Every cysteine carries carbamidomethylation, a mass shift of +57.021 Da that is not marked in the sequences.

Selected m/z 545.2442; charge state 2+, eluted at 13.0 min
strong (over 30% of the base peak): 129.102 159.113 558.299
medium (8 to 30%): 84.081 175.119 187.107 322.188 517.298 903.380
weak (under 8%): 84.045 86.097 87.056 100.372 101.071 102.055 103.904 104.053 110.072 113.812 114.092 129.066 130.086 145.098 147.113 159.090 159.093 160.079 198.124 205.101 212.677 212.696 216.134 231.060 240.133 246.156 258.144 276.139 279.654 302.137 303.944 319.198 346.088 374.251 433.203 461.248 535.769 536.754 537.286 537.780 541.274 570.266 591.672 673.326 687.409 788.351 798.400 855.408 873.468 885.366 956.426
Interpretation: SVDDDPNTAR
Match confidence: 0.99
Competing matches: -
Modifications: none; Calculated mass: 1088.4734 Da; Precursor error: +0.4 ppm; Protein's organism: Mus musculus; Neutral mass: 1088.474 Da; Order taken from the database: S1-V2, N7-T8
Annotation: 175.119 = y1, 246.156 = y2, 461.248 = y4, 558.299 = y5, 279.654 = y5++, 673.326 = y6, 788.351 = y7, 903.380 = y8, 187.107 = b2, 302.137 = b3, 541.274 = y5-NH3, 885.366 = y8-H2O, 159.113 = a2, 231.060 = internal DD, 346.088 = internal DDD, 87.056 = immonium N

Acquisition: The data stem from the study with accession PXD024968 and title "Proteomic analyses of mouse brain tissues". The sample under study is from Mus musculus. Proteins were digested with trypsin. The measurements used Q Exactive HF as the mass spectrometer and HCD for fragmentation.